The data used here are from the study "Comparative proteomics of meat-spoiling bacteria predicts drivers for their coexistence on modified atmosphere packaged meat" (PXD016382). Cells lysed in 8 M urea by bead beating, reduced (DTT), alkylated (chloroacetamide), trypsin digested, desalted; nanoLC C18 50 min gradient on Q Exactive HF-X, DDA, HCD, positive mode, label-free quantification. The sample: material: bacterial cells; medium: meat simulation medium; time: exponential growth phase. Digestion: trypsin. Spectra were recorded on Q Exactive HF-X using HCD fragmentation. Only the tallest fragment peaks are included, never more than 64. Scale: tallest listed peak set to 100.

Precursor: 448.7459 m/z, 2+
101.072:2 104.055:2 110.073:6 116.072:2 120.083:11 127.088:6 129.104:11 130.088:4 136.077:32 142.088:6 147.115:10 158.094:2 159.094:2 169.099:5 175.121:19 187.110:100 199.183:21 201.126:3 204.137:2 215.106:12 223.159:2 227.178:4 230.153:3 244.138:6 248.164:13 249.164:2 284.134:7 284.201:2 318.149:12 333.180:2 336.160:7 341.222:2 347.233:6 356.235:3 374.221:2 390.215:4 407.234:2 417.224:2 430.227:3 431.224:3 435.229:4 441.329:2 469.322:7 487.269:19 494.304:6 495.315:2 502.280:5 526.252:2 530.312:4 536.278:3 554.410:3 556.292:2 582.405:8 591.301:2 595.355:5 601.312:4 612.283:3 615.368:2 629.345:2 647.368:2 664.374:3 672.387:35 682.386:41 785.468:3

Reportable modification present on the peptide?
No modifications to list.

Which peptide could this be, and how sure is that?
DVSTFVTK
Chance of being right: 0.99
Close rivals: -

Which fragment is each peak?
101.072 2 ?
104.055 2 ?
110.073 6 ?
116.072 2 ?
120.083 11 imm(F)
127.088 6 ?
129.104 11 y1-H2O
130.088 4 y1-NH3
136.077 32 ?
142.088 6 ?
147.115 10 y1
158.094 2 ?
159.094 2 ?
169.099 5 ?
175.121 19 ?
187.110 100 a2
199.183 21 ?
201.126 3 internal VT
204.137 2 ?
215.106 12 b2
223.159 2 ?
227.178 4 ?
230.153 3 y2-H2O
244.138 6 ?
248.164 13 y2
249.164 2 ?
284.134 7 ?
284.201 2 ?
318.149 12 internal STF-H2O
333.180 2 y6-NH3++
336.160 7 internal STF
341.222 2 ?
347.233 6 y3
356.235 3 ?
374.221 2 ?
390.215 4 ?
407.234 2 ?
417.224 2 ?
430.227 3 ?
431.224 3 ?
435.229 4 internal VSTF
441.329 2 ?
469.322 7 ?
487.269 19 ?
494.304 6 y4
495.315 2 ?
502.280 5 ?
526.252 2 ?
530.312 4 ?
536.278 3 ?
554.410 3 ?
556.292 2 ?
582.405 8 ?
591.301 2 ?
595.355 5 y5
601.312 4 ?
612.283 3 ?
615.368 2 ?
629.345 2 ?
647.368 2 ?
664.374 3 y6-H2O
672.387 35 ?
682.386 41 y6
785.468 3 ?
Probably mixed in: KNIIIYNPTNR/3 at m/z 449.26, with y1 175.121, b3 356.235, y3 390.215, b4 469.322, y4 487.269, b5 582.405, y5 601.312